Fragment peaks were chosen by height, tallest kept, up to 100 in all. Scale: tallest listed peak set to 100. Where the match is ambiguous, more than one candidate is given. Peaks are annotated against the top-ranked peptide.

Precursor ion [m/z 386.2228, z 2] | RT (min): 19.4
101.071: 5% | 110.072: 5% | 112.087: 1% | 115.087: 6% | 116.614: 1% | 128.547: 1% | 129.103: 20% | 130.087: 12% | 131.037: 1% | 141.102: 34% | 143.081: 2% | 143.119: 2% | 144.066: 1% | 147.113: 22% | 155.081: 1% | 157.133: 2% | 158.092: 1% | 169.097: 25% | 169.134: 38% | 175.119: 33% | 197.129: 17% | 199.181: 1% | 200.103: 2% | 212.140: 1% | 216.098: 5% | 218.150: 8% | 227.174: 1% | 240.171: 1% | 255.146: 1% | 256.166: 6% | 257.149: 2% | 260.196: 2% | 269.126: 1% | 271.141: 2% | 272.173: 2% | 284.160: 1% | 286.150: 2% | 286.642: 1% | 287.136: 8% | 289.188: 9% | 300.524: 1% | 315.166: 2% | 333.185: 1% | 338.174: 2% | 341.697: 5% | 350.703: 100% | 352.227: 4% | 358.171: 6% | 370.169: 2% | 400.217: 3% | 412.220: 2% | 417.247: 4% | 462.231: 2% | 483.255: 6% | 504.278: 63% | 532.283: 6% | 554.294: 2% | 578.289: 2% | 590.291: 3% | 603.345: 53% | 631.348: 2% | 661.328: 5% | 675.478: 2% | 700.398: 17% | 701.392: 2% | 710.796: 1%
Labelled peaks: y1 +K = 147.113, y2 +A = 218.150, y3 +A = 289.188, y4 +Q = 417.247, y5 +S = 504.278, y6 +V = 603.345, y7 +P = 700.398, y7(2+) = 350.703, b2 +AP = 169.097, b5 +VSQ = 483.255, b6 +A = 554.294, y1-H2O = 129.103, y1-NH3 = 130.087, y4-NH3 = 400.217, y7-H2O(2+) = 341.697, a2 = 141.102, a3 = 240.171, internal-AA-CO = 115.087, internal-AA = 143.081, internal-PV-CO = 169.134, internal-PV = 197.129, internal-QA = 200.103, internal-SQ = 216.098, internal-SQA-H2O = 269.126, internal-QAA = 271.141, internal-PVS = 284.160, internal-SQA = 287.136, internal-VSQ = 315.166, internal-SQAA = 358.171, internal-PVSQ = 412.220, imm(Q) = 101.071
What it could be:
1. APVSQAAK, 99%
PTMs: none
Formula: C33H58N10O11
Mass error: +3.1 ppm
Matched intensity: 82%
Backbone bonds with an ion: 7 of 7
Protein match: Exosome complex component 10 (EXOSC10, Q01780)
Protein positions: 703-710
Organism: Homo sapiens
Precursor neutral mass: 770.431 Da

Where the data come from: In terms of species, the sample is from Homo sapiens. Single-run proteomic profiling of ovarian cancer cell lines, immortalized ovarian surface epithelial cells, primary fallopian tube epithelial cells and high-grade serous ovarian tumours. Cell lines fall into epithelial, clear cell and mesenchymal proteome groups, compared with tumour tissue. Conditions of this sample: material: cell line; strain: TOV112D. Digestion was done with trypsin. Fragmentation was done with HCD.